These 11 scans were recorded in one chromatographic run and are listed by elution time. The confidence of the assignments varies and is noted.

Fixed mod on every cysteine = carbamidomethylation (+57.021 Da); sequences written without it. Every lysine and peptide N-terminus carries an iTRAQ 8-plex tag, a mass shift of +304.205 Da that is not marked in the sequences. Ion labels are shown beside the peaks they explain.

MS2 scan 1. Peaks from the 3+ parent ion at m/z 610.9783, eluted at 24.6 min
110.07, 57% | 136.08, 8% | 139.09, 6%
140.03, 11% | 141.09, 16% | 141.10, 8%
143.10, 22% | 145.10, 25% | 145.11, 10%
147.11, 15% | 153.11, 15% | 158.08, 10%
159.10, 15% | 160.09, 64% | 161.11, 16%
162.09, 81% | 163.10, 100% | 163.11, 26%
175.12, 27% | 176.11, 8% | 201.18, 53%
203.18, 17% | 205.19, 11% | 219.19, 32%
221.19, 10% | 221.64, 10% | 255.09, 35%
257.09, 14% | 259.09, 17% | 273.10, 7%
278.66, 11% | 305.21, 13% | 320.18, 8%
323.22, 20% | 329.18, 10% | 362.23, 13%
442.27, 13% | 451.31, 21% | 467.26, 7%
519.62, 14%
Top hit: no confident match

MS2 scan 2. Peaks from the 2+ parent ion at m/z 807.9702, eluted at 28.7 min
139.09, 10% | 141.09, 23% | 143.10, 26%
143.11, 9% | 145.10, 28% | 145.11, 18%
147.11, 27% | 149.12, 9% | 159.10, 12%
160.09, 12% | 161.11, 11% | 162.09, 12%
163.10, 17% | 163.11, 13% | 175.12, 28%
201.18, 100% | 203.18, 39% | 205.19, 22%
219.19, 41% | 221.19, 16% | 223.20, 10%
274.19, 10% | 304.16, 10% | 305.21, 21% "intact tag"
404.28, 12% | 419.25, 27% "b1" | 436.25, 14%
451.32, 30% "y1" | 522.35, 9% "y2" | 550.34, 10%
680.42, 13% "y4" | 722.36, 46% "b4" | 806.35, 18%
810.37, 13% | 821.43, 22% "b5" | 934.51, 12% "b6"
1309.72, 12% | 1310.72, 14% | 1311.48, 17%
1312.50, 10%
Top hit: NTSDVISAAK via the M+1 peak - 0.99
Bonds covered: 6 of 9
Order taken from the database: T2-D4, S7-A8

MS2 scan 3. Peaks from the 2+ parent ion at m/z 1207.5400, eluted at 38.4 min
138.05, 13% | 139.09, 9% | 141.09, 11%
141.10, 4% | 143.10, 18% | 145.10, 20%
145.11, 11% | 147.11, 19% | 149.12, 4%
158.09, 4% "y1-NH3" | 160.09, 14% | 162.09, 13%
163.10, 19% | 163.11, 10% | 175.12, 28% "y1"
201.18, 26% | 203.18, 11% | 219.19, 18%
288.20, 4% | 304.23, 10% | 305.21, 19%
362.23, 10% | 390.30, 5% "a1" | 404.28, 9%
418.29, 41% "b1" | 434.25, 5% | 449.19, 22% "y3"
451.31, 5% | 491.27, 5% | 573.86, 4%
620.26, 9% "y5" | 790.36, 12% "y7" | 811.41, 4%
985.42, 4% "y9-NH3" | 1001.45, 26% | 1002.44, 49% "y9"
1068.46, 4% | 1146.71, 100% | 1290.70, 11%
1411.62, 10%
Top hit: LCQCSDNIDPN[Deamidated]AVGNCNR via the M+2 peak - 0.55; else LCQCSDN[Deamidated]IDPNAVGNCNR via the M+2 peak - 0.25

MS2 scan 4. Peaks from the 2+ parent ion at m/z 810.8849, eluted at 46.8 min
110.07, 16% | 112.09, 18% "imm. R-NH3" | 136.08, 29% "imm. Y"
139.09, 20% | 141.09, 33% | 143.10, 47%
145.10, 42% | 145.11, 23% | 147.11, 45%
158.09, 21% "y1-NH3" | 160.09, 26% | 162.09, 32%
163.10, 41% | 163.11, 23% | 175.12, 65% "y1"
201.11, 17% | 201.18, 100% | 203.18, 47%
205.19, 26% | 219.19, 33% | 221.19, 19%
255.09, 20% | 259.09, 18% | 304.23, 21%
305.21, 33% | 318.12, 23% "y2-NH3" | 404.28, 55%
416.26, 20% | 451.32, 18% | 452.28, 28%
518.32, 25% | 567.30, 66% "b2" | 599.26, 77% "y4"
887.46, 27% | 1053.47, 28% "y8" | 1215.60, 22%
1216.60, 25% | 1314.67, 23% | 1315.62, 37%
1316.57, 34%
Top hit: FDLEPDTYCR via the M+1 peak - 0.80

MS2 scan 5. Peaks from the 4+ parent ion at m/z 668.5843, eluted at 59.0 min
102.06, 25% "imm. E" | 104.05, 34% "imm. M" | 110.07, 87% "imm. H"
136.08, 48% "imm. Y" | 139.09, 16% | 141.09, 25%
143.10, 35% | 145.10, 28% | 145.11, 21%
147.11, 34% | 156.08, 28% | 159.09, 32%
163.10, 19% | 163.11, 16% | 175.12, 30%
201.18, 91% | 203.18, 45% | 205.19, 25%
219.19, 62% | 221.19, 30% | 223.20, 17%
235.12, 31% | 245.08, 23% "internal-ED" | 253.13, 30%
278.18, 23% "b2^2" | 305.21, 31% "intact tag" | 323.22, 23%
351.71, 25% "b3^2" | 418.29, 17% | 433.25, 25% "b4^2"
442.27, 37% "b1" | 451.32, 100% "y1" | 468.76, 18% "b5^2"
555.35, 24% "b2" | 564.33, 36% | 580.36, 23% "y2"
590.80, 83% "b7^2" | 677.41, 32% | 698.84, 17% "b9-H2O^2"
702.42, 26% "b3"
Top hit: HLFYAEDFSTMDEISEK via the M+1 peak - 0.99
Bonds covered: 8 of 16
Order taken from the database: E6-D7, F8-S15

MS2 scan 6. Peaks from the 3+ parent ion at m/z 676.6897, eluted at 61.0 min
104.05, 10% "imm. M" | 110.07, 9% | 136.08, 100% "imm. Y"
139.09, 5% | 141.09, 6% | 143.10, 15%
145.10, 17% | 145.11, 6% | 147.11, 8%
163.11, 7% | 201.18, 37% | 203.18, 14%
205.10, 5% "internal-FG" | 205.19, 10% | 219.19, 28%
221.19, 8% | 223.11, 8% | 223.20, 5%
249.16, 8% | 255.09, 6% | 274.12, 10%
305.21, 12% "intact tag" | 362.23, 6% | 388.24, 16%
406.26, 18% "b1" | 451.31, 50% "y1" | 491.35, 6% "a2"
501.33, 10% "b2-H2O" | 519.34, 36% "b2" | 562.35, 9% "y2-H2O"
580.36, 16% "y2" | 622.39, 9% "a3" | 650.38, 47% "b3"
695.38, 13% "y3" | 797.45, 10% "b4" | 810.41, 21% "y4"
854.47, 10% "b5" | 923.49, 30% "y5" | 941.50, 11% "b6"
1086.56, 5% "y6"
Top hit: TLMFGSYLDDEK via the M+1 peak - 0.99
Bonds covered: 11 of 11
Order taken from the database: none

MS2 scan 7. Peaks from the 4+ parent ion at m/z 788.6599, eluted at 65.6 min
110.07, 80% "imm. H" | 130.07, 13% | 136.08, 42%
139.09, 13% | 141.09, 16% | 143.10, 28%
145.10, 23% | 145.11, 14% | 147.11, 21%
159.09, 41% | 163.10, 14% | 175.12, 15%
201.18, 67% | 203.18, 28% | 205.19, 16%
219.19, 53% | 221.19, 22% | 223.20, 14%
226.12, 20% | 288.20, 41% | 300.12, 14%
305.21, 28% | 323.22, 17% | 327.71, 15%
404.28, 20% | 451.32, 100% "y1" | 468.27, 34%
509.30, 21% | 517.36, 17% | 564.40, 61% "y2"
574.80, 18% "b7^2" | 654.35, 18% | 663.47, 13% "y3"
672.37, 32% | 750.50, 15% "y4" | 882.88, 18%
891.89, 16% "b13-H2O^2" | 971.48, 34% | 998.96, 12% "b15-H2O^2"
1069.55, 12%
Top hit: TFHETLDCCGSSTLTALTTSVLK via the M+1 peak - 0.60

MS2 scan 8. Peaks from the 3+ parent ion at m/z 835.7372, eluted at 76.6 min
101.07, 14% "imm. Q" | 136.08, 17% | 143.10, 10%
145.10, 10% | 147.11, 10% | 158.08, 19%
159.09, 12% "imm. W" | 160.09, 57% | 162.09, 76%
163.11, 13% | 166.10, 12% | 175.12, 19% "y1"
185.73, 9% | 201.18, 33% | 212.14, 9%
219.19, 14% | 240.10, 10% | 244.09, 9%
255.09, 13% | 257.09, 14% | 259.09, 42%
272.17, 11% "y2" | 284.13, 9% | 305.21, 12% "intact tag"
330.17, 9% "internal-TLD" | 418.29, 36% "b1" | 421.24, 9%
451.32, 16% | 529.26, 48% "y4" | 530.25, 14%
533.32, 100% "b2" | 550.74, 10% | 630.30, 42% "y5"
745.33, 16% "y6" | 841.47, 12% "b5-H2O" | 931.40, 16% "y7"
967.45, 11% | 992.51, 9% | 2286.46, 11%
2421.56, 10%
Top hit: LDPQTLDTEQQWDTPCPR via the M+1 peak - 0.90
Bonds covered: 8 of 17
Order taken from the database: P3-Q11, P15-C16

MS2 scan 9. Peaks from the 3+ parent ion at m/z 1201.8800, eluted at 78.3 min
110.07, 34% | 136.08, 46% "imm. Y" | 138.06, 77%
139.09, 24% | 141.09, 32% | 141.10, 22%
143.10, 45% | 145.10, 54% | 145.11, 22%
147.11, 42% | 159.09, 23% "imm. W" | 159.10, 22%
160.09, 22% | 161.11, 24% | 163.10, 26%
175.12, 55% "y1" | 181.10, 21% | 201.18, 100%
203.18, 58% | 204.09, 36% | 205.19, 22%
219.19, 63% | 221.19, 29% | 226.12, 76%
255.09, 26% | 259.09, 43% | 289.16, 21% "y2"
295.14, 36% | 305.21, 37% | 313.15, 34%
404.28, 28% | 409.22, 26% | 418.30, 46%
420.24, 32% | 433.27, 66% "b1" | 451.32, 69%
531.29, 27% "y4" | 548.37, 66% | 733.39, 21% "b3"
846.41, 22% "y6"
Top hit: QWNYACM[Oxidation]PTPQSLGEPTECWWEEINR via the M+1 peak - 0.35; else QWNYACMPTPQSLGEP[Oxidation]TECWWEEINR via the M+1 peak - 0.05; else QWNYACMP[Oxidation]TPQSLGEPTECWWEEINR via the M+1 peak - 0.05; else QWNYACMPTP[Oxidation]QSLGEPTECWWEEINR via the M+1 peak - 0.05
The site of the modification is ambiguous.

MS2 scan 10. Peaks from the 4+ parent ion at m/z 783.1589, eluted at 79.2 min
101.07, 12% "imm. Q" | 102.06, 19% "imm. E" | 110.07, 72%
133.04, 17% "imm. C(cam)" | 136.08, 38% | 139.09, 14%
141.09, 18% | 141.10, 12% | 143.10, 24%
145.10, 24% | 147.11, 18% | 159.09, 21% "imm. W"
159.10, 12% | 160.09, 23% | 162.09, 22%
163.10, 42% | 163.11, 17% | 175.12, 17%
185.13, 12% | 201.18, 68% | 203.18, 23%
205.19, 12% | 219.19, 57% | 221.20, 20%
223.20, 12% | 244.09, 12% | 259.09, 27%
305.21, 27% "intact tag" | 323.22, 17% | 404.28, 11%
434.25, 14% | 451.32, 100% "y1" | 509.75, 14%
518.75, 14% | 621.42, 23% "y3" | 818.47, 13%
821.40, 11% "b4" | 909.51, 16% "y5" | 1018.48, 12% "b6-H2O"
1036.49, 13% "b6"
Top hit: WNTDNTLGTEIAIEDQICQGLK via the M+2 peak - 0.60

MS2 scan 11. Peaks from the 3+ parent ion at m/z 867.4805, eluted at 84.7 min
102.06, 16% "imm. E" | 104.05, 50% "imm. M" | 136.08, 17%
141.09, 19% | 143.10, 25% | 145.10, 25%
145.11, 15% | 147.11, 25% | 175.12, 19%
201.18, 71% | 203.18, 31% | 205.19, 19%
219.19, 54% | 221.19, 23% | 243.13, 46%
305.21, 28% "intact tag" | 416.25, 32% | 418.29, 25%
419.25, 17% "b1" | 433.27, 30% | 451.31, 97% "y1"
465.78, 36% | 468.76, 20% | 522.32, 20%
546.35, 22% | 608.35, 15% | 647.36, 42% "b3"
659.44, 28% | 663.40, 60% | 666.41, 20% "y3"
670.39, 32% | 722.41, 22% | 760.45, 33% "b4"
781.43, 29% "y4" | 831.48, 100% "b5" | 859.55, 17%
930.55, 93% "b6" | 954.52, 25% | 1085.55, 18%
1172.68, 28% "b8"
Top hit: NLDLAVLELMQSSVDNTK via the M+2 peak - 0.98
Bonds covered: 9 of 17
Order taken from the database: L2-D3, L7-E8, L9-V14, N16-T17

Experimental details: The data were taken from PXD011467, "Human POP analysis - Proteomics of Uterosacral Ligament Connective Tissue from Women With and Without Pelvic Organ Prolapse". Biological source: Homo sapiens. The sample: material: uterosacral ligament connective tissue. The enzyme used for digestion was trypsin. The data come from Q Exactive.